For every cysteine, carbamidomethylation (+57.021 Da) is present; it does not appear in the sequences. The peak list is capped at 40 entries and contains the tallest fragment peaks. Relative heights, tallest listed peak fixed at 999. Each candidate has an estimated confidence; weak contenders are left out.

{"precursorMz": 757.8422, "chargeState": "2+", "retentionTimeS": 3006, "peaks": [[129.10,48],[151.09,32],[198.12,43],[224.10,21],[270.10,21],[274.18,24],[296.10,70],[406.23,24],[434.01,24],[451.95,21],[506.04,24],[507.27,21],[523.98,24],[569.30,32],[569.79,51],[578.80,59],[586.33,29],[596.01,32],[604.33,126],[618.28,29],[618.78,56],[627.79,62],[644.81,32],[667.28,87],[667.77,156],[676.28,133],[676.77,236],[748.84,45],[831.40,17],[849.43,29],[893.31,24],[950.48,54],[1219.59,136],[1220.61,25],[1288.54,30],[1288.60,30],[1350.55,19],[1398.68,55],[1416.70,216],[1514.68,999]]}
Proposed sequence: KS(ph)PGDTSGTPTTGTK 0.99
Modifications: phosphorylation on S2
Precursor mass error: +2.5 ppm
Matched intensity: 57%
Backbone bonds with an ion: 6 of 14
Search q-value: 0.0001
Stretches of unproven order: K1-S2, P3-D5, S7-T9, T12-K15
Annotated peaks:
y1-H2O	129.10
b2-H3PO4	198.12
b2	296.10
y4	406.23
y5	507.27
y6	604.33
y14-H3PO4^2	644.81
b14-NH3^2	676.28
p-H2O^2	748.84
y9	849.43
y10	950.48
y13	1219.59
y14-H3PO4	1288.60
b14-H2O	1350.55
p	1514.68

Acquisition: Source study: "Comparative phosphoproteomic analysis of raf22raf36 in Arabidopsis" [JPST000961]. Organism(s): Arabidopsis thaliana. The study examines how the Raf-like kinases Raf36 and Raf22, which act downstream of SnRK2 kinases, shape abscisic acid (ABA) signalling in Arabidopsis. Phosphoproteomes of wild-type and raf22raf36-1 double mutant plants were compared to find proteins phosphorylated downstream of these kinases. Protease: trypsin. Instrument used: TripleTOF 5600.